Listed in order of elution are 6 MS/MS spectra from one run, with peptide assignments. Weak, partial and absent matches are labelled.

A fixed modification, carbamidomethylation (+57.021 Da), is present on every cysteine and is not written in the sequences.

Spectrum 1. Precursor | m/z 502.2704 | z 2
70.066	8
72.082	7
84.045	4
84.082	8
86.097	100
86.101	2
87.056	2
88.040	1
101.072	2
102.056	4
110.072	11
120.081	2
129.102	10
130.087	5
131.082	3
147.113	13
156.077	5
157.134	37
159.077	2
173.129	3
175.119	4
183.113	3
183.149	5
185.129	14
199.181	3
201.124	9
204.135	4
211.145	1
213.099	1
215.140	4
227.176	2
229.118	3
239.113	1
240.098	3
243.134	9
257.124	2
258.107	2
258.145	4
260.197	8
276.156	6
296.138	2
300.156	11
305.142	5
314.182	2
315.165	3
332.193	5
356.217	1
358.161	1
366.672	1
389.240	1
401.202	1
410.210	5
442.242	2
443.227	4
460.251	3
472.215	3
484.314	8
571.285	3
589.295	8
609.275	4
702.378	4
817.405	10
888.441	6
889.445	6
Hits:
- ALPIHTSAGH: weak
- IEDAWQLK picked at isotope +1: very weak
Assigned peaks (best match): 156.077 = y1 +H, 213.099 = y2 +G, 472.215 = y5 +TSA, 609.275 = y6 +H, 305.142 = y6++, 410.210 = y8++ +PI, 185.129 = b2 +AL, 296.138 = y6-H2O++, 401.202 = y8-H2O++, 157.134 = a2, 131.082 = internal SA-CO, 159.077 = internal SA, 183.149 = internal LP-CO, 211.145 = internal LP, 239.113 = internal HT, 70.066 = P immonium, 86.097 = L/I immonium, 110.072 = H immonium

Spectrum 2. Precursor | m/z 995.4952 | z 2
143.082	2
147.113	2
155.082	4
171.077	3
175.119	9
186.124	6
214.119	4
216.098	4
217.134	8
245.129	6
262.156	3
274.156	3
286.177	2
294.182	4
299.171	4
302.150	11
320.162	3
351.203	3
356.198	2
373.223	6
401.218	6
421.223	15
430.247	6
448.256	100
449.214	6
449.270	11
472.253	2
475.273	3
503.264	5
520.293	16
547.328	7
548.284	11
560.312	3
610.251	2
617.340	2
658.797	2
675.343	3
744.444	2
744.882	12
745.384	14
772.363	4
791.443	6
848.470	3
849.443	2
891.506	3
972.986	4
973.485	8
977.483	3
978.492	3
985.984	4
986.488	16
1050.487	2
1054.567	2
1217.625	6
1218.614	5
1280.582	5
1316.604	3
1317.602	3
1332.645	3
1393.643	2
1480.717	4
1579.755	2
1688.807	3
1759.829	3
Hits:
- NVATDRDYYFALANTVR picked at isotope +1: very strong
Modifications: none | Chemical formula: C88H133N25O28
Assigned peaks: 175.119 = y1 +R, 560.312 = y5, 744.444 = y7 +AL, 891.506 = y8 +F, 1054.567 = y9 +Y, 1217.625 = y10 +Y, 1332.645 = y11 +D, 744.882 = y12++ +R, 214.119 = b2 +NV, 772.363 = b7, 1316.604 = b11, 658.797 = b11++, 472.253 = y4-NH3, 186.124 = a2, 985.984 = prec-H2O++, 986.488 = prec-NH3++, 745.384 = y12++ isotope, 1317.602 = b11 isotope

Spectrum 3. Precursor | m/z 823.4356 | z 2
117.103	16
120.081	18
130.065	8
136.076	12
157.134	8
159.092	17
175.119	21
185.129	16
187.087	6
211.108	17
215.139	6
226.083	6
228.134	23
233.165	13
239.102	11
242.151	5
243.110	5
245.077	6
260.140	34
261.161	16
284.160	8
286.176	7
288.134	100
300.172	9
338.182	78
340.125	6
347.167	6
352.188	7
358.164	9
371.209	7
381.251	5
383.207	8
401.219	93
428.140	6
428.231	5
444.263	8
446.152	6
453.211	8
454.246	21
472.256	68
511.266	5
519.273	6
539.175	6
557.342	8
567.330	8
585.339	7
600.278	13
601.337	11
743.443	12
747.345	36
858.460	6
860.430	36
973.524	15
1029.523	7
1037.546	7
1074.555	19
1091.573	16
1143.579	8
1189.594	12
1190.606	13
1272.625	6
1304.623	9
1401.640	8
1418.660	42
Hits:
- FLLENGNN[+0.9840]GLLLGDR: strong
Modifications: deamidation on N8 | Chemical formula: C72H116N20O24 | Mass error: +5.8 ppm
Assigned peaks: 175.119 = y1 +R, 347.167 = y3 +GD, 743.443 = y7, 858.460 = y8 +N[+0.9840], 1029.523 = y10 +GN, 1143.579 = y11 +N, 1272.625 = y12 +E, 261.161 = b2 +FL, 233.165 = a2, 120.081 = F immonium

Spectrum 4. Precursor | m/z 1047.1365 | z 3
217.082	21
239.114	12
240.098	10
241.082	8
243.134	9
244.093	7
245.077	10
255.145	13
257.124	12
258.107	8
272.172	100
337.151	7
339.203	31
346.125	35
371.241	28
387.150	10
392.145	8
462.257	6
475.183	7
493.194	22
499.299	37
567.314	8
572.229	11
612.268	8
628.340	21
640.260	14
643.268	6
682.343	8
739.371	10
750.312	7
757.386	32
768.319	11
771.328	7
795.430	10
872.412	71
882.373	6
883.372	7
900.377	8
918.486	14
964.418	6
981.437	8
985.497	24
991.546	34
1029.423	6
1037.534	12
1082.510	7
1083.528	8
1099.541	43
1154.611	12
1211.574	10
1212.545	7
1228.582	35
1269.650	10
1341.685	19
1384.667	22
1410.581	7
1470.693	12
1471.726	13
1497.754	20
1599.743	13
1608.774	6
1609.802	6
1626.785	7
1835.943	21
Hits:
- TDEFFQGGVDDQAQEELENLDEEGAVPR picked at isotope +2: very strong
Modifications: none | Chemical formula: C132H197N35O54
Assigned peaks: 272.172 = y2 +PR, 371.241 = y3 +V, 499.299 = y5 +GA, 628.340 = y6 +E, 757.386 = y7 +E, 872.412 = y8 +D, 985.497 = y9 +L, 1099.541 = y10 +N, 1228.582 = y11 +E, 1470.693 = y13 +EL, 1599.743 = y14 +E, 217.082 = b2 +TD, 346.125 = b3 +E, 493.194 = b4 +F, 640.260 = b5 +F, 768.319 = b6 +Q, 882.373 = b8 +GG, 981.437 = b9 +V, 1410.581 = b13, 255.145 = y2-NH3, 739.371 = y7-H2O, 1082.510 = y10-NH3, 475.183 = b4-H2O, 750.312 = b6-H2O, 612.268 = a5, 240.098 = internal QE-H2O, 243.134 = internal EL, 244.093 = internal DQ, 245.077 = internal DE, 258.107 = internal QE, 387.150 = internal QEE, 392.145 = internal DEF, 883.372 = b8 isotope

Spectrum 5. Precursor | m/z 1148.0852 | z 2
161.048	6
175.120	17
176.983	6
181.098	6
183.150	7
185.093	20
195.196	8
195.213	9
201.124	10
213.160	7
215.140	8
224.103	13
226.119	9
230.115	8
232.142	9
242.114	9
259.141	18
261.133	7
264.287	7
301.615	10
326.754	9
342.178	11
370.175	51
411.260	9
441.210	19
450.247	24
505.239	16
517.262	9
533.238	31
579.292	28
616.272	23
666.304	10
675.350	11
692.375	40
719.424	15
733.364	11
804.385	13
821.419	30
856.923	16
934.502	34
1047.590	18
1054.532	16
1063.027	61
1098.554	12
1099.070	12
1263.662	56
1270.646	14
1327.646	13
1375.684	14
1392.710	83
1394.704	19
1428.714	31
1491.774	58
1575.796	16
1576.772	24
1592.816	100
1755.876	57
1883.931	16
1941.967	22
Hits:
- VAPSGQYTVEDTLLELEFAGR: very strong
Modifications: none | Chemical formula: C102H159N25O35 | Mass error: +5.6 ppm
Assigned peaks: 175.120 = y1 +R, 232.142 = y2 +G, 450.247 = y4 +FA, 579.292 = y5 +E, 692.375 = y6 +L, 821.419 = y7 +E, 934.502 = y8 +L, 1047.590 = y9 +L, 1263.662 = y11 +DT, 1392.710 = y12 +E, 1491.774 = y13 +V, 1592.816 = y14 +T, 1755.876 = y15 +Y, 1883.931 = y16 +Q, 1063.027 = y19++ +PSG, 1098.554 = y20++ +A, 804.385 = b8, 675.350 = y6-NH3, 1375.684 = y12-NH3, 1575.796 = y14-NH3, 1054.532 = y19-NH3++, 185.093 = internal PS, 201.124 = internal TV, 215.140 = internal TL, 224.103 = internal PSG-H2O, 242.114 = internal PSG, 370.175 = internal PSGQ, 533.238 = internal PSGQY

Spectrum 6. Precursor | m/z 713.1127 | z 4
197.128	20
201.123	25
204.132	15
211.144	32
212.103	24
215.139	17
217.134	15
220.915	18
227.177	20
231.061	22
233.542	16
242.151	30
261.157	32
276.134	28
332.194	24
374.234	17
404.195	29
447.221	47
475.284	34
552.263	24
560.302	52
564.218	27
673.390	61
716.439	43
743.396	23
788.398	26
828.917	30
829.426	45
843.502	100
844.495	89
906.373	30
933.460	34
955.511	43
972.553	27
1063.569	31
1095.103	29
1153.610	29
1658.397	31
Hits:
- FQQCPSTGPGPSPLLQ[+0.9840]YFGILLDQGK: weak
- FQQCPSTGPGPSPLLQYFGILLDQGK picked at isotope +1: weak
Assigned peaks (best match): 204.132 = y2 +GK, 332.194 = y3 +Q, 447.221 = y4 +D, 560.302 = y5 +L, 673.390 = y6 +L, 843.502 = y8 +GI, 1153.610 = y10 +YF, 276.134 = b2 +FQ, 404.195 = b3 +Q, 564.218 = b4 +C, 906.373 = b8, 972.553 = y9-H2O, 212.103 = internal GPG

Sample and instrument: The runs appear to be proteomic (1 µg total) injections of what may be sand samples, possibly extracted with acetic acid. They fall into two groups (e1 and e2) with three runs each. Protease for the digest: trypsin. Fragmentation = HCD.